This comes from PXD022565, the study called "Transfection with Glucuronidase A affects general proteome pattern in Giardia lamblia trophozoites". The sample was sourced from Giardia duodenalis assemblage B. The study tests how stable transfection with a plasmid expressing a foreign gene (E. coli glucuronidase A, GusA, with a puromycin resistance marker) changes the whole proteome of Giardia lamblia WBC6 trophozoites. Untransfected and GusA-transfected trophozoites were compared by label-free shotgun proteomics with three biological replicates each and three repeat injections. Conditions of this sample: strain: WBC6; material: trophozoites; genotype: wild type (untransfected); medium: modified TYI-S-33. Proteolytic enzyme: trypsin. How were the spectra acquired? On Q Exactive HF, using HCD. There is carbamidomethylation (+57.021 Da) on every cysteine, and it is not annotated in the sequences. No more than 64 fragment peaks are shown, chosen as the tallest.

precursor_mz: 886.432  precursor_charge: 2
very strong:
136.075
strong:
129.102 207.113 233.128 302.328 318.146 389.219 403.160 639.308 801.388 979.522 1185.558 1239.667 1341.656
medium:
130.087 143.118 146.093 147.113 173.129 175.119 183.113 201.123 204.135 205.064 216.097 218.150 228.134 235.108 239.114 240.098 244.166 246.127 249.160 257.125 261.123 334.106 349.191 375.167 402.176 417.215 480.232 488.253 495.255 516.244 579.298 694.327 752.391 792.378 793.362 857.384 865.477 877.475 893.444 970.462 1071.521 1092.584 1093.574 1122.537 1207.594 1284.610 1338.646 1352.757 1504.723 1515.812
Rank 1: GLPYGVNTLYDVMMAK
Confidence: 0.70
Next best: GIPYGVNTLYDVMMAK [0.20]
Observed mass: 1770.849 Da
Annotated peaks under the best match:
129.10	y1-18
130.09	y1-17
136.08	Y immonium
143.12	a2
147.11	y1
201.12	y2-17
218.15	y2
318.15	PYG internal
349.19	y3
417.22	PYGV internal
480.23	y4
488.25	b5
579.30	y5
694.33	y6
792.38	y14-18^2
801.39	y14^2
857.38	y7
970.46	y8
1071.52	y9
1185.56	y10
1284.61	y11
1341.66	y12
1504.72	y13